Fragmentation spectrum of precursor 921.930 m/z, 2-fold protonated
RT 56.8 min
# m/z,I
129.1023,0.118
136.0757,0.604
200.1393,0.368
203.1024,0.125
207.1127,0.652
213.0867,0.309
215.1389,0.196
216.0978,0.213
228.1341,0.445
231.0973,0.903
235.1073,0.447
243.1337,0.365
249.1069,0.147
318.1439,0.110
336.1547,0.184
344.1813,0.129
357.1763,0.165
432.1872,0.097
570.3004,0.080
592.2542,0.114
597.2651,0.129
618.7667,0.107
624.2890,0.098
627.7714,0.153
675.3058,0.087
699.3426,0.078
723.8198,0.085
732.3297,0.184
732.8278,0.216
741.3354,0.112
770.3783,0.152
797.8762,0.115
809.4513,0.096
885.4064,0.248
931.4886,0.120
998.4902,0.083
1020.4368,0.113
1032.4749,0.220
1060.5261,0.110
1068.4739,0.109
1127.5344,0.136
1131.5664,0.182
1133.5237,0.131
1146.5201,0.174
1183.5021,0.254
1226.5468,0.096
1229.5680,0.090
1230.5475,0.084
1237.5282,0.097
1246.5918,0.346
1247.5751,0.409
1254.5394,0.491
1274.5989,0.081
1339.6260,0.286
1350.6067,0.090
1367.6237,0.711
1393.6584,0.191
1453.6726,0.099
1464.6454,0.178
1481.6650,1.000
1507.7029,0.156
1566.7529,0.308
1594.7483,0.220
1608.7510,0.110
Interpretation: AYTNFDAERDALNIET
How sure: confident
PTMs: none | Chemical formula: C79H119N21O30 | Matched intensity: 80% | Backbone bonds with an ion: 13 of 15 | Residues whose order the peaks leave open: A1-Y2, E15-T16
Fragment matches:
| m/z | ion |
|---|---|
| 136.0757 | imm. Y |
| 200.1393 | LN-CO internal |
| 207.1127 | a2 |
| 215.1389 | IE-CO internal |
| 216.0978 | TN internal |
| 228.1341 | LN internal |
| 231.0973 | y2-H2O |
| 235.1073 | b2 |
| 243.1337 | IE internal |
| 249.1069 | y2 |
| 318.1439 | b3-H2O |
| 336.1547 | b3 |
| 344.1813 | y3-H2O |
| 357.1763 | NIE internal |
| 432.1872 | b4-H2O |
| 592.2542 | b10++ |
| 597.2651 | b5 |
| 618.7667 | b11-H2O++ |
| 627.7714 | b11++ |
| 675.3058 | b12-H2O++ |
| 732.3297 | b13-H2O++ |
| 732.8278 | b13-NH3++ |
| 741.3354 | b13++ |
| 797.8762 | b14++ |
| 931.4886 | y8 |
| 1060.5261 | y9 |
| 1068.4739 | b9 |
| 1131.5664 | y10 |
| 1183.5021 | b10 |
| 1226.5468 | a11 |
| 1229.5680 | y11-NH3 |
| 1246.5918 | y11 |
| 1254.5394 | b11 |
| 1339.6260 | a12 |
| 1350.6067 | b12-NH3 |
| 1367.6237 | b12 |
| 1393.6584 | y12 |
| 1453.6726 | a13 |
| 1464.6454 | b13-NH3 |
| 1481.6650 | b13 |
| 1507.7029 | y13 |
| 1566.7529 | a14 |
| 1594.7483 | b14 |
| 1608.7510 | y14 |

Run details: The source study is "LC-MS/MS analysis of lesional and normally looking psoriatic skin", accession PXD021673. The analysed material came from Homo sapiens. The sample: material: healthy skin; clinical group: healthy volunteer. enzyme=trypsin. Fragmentation by HCD; spectra measured on Q Exactive.